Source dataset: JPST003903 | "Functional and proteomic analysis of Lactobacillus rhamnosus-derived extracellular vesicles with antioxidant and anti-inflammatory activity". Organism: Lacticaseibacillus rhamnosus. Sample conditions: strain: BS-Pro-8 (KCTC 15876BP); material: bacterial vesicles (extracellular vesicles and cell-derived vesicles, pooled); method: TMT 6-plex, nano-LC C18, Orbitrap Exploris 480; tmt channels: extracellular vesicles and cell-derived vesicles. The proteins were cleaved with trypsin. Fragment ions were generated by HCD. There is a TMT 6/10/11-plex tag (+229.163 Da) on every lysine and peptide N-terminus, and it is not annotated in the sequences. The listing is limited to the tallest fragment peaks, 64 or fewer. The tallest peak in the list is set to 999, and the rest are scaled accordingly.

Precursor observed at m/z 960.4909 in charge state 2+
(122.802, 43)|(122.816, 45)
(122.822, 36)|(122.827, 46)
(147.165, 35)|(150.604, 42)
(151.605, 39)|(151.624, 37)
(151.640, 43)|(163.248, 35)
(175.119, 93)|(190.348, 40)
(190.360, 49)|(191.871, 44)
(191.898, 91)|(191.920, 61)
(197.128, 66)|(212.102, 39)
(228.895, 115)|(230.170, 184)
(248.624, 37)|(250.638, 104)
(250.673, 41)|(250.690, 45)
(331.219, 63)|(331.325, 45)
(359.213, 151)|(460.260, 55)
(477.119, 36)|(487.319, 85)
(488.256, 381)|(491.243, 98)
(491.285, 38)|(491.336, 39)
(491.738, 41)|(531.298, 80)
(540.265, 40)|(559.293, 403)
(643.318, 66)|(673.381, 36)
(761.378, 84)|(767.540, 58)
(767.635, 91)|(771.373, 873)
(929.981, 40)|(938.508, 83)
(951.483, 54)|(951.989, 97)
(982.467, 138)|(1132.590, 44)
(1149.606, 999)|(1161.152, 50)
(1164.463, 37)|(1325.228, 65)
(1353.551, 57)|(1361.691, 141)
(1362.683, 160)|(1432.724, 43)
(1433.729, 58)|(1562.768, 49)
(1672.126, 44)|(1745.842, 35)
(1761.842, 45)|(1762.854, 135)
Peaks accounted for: 175.119: y1, 197.128: int PV, 212.102: int PN, 230.170: intact tag, 331.219: a1, 359.213: b1, 460.260: a2, 488.256: b2, 531.298: a3, 559.293: b3, 643.318: y5, 771.373: b5, 938.508: y8, 951.483: parent-H2O++, 951.989: parent-H2O++ isotope, 982.467: b7, 1149.606: y10, 1361.691: y12, 1362.683: y12 isotope, 1432.724: y13, 1433.729: y13 isotope
First choice: EEAPDPNPVVSFFSR - 99%
Chemical formula: C84[13C]4H131N20[15N]O27 | Calculated monoisotopic mass: 1918.9628 Da | Error: +2.3 ppm | Matched intensity: 65% | Source protein: Diadenylate cyclase (dacA, A0A2A5L6R6) | Taxon: Lacticaseibacillus rhamnosus | Neutral mass: 1918.967 Da